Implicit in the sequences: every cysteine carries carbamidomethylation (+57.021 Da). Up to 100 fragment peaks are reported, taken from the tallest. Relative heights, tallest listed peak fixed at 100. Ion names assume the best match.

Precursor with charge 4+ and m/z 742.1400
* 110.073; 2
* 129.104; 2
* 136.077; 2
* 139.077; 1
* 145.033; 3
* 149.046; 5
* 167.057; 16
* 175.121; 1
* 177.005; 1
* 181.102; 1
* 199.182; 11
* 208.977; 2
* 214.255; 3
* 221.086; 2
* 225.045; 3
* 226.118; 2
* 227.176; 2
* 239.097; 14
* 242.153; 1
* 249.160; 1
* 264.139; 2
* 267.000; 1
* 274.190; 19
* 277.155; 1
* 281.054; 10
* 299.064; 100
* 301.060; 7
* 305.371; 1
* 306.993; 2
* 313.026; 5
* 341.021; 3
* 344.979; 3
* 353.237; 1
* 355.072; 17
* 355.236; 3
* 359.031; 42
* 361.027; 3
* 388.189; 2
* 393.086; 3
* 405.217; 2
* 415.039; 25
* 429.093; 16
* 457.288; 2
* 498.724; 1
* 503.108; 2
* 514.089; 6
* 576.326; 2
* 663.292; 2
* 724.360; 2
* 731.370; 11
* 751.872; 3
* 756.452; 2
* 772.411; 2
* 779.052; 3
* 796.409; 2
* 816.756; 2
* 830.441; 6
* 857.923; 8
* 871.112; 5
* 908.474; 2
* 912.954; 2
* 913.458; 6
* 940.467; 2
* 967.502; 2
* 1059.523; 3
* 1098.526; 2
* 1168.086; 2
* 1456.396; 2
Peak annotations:
y_1: 175.121
y_2: 274.190
y_7: 731.370
y_8: 830.441
y_9: 967.502
y_10: 1098.526
y_14++: 751.872
y_16++: 857.923
y_20+++: 724.360
y_24+++: 913.458
b_2: 227.176
b_3: 355.236
y_17-H2O++: 912.954
b_18-NH3++: 1059.523
a_2: 199.182
imm H: 110.073
imm Y: 136.077
Call: LLQYLYSLKQPDGSFLMHVGGEVDVR selected as M+1
Confidence: 85%
Chemical formula: C135H210N34O39S; Bond coverage: 11 of 25; Organism: Homo sapiens; Residues the ladder does not order: Y4-Y6, S7-Q10, P11-D12, G13-L16, G20-D24

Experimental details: Sample origin: Homo sapiens. Protease for the digest: trypsin. Fragmentation: HCD.